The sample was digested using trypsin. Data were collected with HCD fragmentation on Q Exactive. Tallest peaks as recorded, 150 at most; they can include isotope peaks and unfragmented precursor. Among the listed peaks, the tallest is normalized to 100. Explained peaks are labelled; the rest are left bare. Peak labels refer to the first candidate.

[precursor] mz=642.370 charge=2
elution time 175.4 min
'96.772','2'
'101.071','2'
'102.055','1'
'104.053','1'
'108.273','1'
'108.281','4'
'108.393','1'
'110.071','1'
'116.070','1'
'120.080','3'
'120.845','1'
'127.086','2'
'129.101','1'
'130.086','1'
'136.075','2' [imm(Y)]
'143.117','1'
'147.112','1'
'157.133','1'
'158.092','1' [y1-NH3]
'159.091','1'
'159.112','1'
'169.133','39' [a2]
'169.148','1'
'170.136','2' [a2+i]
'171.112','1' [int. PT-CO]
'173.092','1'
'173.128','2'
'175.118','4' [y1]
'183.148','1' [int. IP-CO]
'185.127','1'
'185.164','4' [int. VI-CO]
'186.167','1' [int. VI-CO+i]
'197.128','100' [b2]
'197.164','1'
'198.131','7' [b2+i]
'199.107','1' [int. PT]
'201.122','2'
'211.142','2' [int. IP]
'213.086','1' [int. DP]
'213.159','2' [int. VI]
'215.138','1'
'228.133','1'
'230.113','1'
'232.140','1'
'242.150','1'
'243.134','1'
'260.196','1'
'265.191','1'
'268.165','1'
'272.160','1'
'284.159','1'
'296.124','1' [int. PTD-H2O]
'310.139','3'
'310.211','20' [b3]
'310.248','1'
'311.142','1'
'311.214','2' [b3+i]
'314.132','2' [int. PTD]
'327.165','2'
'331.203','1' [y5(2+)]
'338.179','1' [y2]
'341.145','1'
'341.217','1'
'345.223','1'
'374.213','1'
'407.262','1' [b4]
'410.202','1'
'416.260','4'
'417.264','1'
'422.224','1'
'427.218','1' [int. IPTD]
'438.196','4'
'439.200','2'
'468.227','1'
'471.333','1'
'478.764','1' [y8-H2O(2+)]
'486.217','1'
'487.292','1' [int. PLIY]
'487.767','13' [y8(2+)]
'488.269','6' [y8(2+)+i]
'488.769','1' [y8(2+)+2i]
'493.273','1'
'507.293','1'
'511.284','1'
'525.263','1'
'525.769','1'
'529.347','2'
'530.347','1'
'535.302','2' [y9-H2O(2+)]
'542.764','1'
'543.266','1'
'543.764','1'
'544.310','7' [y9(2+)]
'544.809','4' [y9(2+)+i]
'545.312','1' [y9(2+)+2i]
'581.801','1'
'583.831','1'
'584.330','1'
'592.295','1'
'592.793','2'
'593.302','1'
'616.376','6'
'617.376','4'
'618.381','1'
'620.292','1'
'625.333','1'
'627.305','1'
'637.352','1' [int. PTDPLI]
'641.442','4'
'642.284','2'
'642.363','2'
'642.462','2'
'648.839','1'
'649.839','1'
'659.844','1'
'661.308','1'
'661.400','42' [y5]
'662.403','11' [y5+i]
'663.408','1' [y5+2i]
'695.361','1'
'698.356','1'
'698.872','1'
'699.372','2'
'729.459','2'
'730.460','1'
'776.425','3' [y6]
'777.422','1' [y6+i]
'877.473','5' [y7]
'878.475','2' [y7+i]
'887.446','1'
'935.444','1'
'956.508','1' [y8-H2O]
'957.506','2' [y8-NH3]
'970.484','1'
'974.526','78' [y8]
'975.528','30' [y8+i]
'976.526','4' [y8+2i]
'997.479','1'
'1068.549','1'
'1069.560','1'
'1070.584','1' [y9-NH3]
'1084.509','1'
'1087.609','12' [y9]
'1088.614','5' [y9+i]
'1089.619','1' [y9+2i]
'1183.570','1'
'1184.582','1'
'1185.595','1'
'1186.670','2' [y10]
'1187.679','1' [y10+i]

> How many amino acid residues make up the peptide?
Number of residues: 11.

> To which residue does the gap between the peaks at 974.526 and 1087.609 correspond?
The residue matching the gap of 113.083 is leucine or isoleucine (L/I), residue mass 113.084.

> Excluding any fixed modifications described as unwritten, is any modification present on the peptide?
Nope.

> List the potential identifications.
1. PVIPTDPLIYR | 99%

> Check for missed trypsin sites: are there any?
The peptide contains none.

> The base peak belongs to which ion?
The m/z 197.128 peak is b2, meaning the first 2 residues (PV), charge 1+.